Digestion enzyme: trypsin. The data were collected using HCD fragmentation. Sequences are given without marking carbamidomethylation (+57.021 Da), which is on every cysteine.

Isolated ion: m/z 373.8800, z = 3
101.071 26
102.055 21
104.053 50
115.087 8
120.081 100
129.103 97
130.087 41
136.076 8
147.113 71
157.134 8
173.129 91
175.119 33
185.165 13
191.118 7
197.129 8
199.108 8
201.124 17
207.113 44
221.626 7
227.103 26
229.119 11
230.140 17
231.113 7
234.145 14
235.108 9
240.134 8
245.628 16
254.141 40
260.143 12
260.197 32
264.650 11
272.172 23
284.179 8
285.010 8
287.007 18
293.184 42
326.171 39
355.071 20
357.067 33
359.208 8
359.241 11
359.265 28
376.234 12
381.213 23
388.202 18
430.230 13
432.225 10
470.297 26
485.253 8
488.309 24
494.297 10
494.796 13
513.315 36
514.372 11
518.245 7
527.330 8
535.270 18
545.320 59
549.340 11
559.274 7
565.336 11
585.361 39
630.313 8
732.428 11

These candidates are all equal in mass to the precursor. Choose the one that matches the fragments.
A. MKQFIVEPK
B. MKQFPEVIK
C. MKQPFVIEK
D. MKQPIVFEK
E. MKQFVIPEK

B - MKQFPEVIK. Matches among the b and y ions: 8 for A, 11 for B, 7 for C, 6 for D and 8 for E.

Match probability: 99%
Peak identities: 101.07 = Q immonium | 102.06 = E immonium | 104.05 = M immonium | 120.08 = F immonium | 129.10 = y1-H2O | 130.09 = y1-NH3 | 147.11 = y1 | 260.14 = b2 | 260.20 = y2 | 284.18 = y5-H2O^2 | 293.18 = y5^2 | 326.17 = int(PEV) | 359.27 = y3 | 388.20 = b3 | 470.30 = y4-H2O | 488.31 = y4 | 494.80 = y8^2 | 518.25 = b4-NH3 | 535.27 = b4 | 585.36 = y5 | 732.43 = y6